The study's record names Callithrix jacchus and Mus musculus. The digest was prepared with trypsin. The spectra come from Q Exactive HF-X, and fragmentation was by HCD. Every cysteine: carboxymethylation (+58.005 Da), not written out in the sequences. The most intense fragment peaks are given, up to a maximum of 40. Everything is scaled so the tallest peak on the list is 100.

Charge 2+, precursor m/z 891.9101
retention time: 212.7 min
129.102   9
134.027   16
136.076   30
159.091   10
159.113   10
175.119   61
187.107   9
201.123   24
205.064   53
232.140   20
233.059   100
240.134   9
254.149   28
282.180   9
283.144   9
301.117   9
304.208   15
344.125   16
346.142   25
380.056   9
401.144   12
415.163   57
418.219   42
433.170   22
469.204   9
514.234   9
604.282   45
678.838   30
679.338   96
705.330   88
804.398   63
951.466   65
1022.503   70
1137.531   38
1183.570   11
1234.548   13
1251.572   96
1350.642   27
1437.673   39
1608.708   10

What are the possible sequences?
ACLSVNDAFVTGEWGR
Estimated confidence: high, 99%

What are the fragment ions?
159.091 = imm W, 159.113 = SV-CO internal, 175.119 = y1, 187.107 = SV internal, 201.123 = LS internal, 205.064 = a2, 232.140 = y2, 233.059 = b2, 346.142 = b3, 415.163 = b4-H2O, 418.219 = y3, 433.170 = b4, 514.234 = b5-H2O, 604.282 = y5, 705.330 = y6, 804.398 = y7, 951.466 = y8, 1022.503 = y9, 1137.531 = y10, 1234.548 = y11-NH3, 1251.572 = y11, 1350.642 = y12, 1437.673 = y13, 1608.708 = b15

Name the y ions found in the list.
y1, y2, y3, y5, y6, y7, y8, y9, y10, y11, y12 and y13.